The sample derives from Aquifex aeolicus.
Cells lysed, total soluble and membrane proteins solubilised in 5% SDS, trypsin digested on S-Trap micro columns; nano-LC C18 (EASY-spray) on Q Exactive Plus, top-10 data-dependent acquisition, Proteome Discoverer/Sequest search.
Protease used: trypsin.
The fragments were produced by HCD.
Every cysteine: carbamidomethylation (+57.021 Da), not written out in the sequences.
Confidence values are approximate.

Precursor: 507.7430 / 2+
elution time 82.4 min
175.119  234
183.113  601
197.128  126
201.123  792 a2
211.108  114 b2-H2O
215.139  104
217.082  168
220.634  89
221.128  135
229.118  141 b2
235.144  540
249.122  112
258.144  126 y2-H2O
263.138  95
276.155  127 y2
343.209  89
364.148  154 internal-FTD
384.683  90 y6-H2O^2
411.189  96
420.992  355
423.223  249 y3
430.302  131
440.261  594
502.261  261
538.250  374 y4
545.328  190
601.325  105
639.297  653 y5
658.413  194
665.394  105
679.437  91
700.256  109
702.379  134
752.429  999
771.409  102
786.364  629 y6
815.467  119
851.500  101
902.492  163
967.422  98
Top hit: EVFTDFEK 99%
Modifications: none
Calculated monoisotopic mass: 1013.4706 Da
Mass error: +0.9 ppm
Matched intensity: 36%
Bonds covered: 5 of 7
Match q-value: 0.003
Protein match: Phosphoribosylamine--glycine ligase (purD, O66949)
Location: 121-128
Measured neutral mass: 1013.471 Da
Order not fixed by the main ion series: E1-V2, E7-K8